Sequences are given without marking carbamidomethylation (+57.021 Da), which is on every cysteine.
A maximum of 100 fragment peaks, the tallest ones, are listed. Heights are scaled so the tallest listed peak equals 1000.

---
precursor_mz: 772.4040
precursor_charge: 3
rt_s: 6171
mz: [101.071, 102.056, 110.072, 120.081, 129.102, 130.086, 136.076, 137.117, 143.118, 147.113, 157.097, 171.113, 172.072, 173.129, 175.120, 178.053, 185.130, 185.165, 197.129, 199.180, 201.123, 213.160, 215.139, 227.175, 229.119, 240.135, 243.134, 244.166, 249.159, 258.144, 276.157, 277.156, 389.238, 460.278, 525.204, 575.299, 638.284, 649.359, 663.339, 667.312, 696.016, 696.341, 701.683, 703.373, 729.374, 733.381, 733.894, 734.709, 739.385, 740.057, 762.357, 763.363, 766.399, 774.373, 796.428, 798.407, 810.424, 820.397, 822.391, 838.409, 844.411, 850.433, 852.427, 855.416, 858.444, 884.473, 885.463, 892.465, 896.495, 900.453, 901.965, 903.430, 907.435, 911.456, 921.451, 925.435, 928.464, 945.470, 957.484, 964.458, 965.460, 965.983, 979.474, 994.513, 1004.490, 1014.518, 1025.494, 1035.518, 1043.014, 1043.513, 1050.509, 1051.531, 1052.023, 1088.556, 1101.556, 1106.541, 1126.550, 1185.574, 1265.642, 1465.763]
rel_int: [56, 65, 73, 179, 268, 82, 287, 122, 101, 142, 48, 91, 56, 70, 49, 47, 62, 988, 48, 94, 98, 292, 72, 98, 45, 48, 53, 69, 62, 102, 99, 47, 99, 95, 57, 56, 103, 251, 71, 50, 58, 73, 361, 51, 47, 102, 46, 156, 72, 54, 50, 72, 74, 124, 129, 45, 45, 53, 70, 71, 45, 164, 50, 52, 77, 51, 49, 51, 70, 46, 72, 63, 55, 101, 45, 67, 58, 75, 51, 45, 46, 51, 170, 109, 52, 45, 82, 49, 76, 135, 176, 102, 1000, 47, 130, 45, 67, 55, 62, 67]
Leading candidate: LVN[+0.9840]GQSHISLSKAEFQDALEK 0.98
Precursor mass error: +4.2 ppm; Matched intensity: 60%; Observed mass: 2314.190 Da
Interpreted peaks: {"147.11": "y1+", "276.16": "y2+", "389.24": "y3+", "460.28": "y4+", "575.30": "y5+", "703.37": "y6+", "979.47": "y8+", "1050.51": "y9+", "1265.64": "y11+", "858.44": "y15++", "901.97": "y16++", "965.98": "y17++", "994.51": "y18++", "663.34": "y18+++", "1052.02": "y19++", "701.68": "y19+++", "1101.56": "y20++", "734.71": "y20+++", "213.16": "b2+", "850.43": "b8+", "1465.76": "b14+", "733.38": "b14++", "928.46": "b17++", "129.10": "y1-H2O+", "130.09": "y1-NH3+", "258.14": "y2-H2O+", "957.48": "y17-NH3++", "1043.01": "y19-H2O++", "1043.51": "y19-NH3++", "798.41": "b15-NH3++", "185.17": "a2+", "766.40": "precursor-H2O+++", "173.13": "int. IS-CO", "185.13": "int. AL", "201.12": "int. IS", "215.14": "int. LE-CO", "243.13": "int. LE", "101.07": "imm Q", "102.06": "imm E", "110.07": "imm H", "120.08": "imm F"}

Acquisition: This one is from Homo sapiens. Sample conditions: material: prostate tissue, FFPE radical prostatectomy; extract: whole cell protein extract, FASP digest; method: super-SILAC spike-in, SAX fractionation, Q Exactive. Proteins were proteolysed with trypsin. Fragmentation was done with HCD.